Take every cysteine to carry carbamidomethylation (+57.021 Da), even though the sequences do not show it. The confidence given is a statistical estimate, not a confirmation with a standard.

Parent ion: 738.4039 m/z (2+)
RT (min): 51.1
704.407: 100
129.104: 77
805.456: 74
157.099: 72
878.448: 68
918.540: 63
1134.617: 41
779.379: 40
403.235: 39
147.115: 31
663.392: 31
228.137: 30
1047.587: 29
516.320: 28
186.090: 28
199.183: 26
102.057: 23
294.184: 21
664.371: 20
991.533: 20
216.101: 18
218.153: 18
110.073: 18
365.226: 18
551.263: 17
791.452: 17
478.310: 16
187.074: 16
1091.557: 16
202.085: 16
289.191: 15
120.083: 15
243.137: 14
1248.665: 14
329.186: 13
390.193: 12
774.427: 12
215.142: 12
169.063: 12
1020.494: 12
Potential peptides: {"GVANSELTPELAFK": 0.99}
Modified residues: none
Error: +17.9 ppm
Share of listed intensity explained: 63%
Bond coverage: 11 of 13
Precursor neutral mass: 1474.793 Da
Annotated peaks: [(102.057, "immonium E"), (120.083, "immonium F"), (129.104, "a2"), (147.115, "y1"), (157.099, "b2"), (186.090, "int AN"), (202.085, "int NS"), (215.142, "int LT"), (228.137, "b3"), (243.137, "int EL"), (294.184, "y2"), (365.226, "y3"), (403.235, "y7^2"), (478.310, "y4"), (704.407, "y6"), (805.456, "y7"), (918.540, "y8"), (1047.587, "y9"), (1134.617, "y10"), (1248.665, "y11")]

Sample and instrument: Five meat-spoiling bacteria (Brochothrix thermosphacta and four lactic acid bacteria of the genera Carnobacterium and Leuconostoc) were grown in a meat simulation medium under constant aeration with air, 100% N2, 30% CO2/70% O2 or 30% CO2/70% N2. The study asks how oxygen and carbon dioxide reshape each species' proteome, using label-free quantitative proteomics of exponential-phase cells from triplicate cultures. The sample: material: bacterial cells; medium: meat simulation medium; time: exponential growth phase. Proteins were subjected to digestion with trypsin. Precursors were fragmented using HCD; instrument: Q Exactive HF-X.